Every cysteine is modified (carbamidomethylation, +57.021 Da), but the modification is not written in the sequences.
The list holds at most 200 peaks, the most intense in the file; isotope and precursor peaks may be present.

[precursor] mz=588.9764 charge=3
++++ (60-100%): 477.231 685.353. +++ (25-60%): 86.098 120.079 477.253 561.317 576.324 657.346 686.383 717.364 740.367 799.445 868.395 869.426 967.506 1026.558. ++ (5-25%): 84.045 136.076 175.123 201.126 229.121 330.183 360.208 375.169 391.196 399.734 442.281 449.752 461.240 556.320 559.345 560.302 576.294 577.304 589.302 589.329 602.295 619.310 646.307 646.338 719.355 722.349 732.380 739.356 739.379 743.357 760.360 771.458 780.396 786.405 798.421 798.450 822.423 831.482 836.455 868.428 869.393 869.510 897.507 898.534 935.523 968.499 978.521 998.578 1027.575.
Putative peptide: RATLNELVEYVSTNR
Reliability: 90%
Lower-ranked matches: none in contention
Molecular formula: C75H125N23O26
Theoretical neutral mass: 1763.9166 Da
Precursor mass error: -5.2 ppm
Intensity explained: 29%
Bonds covered: 8 of 14
Protein: Serine/threonine-protein phosphatase 2A 56 kDa regulatory subunit alpha isoform (PPP2R5A, Q15172)
Location: 98-112
Assigned peaks: imm E-H2O = 84.05; imm L/I = 86.10; imm Y = 136.08; y1 = 175.12; b7++ = 399.73; b4 = 442.28; b5 = 556.32; y5 = 576.32; b6 = 685.35; y6-NH3 = 722.35; y6 = 739.38; b7 = 798.45; y7 = 868.43; b8 = 897.51; y8 = 967.51; b9 = 1026.56

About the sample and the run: Sample organism: Homo sapiens. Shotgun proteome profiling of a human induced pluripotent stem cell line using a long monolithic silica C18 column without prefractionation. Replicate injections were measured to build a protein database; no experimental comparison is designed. Tryptic peptides from 4 µg cell lysate, injected onto 2 m monolithic silica C18 capillary column (100 µm i.d.), 8 h gradient at 500 nL/min, TripleTOF 5600. The sample: material: induced pluripotent stem cells; strain: 32R1-P32. The proteins underwent trypsin digestion. The instrument was TripleTOF 5600.